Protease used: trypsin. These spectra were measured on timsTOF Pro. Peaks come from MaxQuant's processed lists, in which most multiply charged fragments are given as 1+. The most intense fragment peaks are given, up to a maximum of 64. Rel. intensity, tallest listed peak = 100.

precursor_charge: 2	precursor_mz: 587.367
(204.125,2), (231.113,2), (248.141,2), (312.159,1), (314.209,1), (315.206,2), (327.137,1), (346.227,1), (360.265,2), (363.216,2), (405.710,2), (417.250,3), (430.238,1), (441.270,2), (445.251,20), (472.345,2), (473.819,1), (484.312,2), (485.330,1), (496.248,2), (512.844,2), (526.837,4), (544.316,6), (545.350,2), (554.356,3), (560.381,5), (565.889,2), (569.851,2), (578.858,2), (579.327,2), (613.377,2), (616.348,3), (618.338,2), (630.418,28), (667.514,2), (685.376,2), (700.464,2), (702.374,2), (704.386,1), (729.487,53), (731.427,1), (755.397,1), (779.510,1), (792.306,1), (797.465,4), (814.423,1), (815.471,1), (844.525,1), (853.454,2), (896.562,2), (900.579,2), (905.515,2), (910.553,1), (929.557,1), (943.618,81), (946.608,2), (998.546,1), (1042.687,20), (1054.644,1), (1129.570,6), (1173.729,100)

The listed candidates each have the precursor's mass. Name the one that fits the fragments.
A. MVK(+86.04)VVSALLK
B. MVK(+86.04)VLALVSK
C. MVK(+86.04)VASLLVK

Answer: C

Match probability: 0.90
Labelled peaks: 231.113 (b2+), 314.209 (internal-VK(+86.04)), 417.250 (a3+), 445.251 (b3+), 472.345 (y4+), 484.312 (internal-VK(+86.04)VA), 512.844 (y9-H2O++), 544.316 (b4+), 578.858 (precursor-NH3++), 630.418 (y6+), 729.487 (y7+), 797.465 (b7-H2O+), 815.471 (b7+), 943.618 (y8+), 1042.687 (y9+), 1173.729 (precursor+)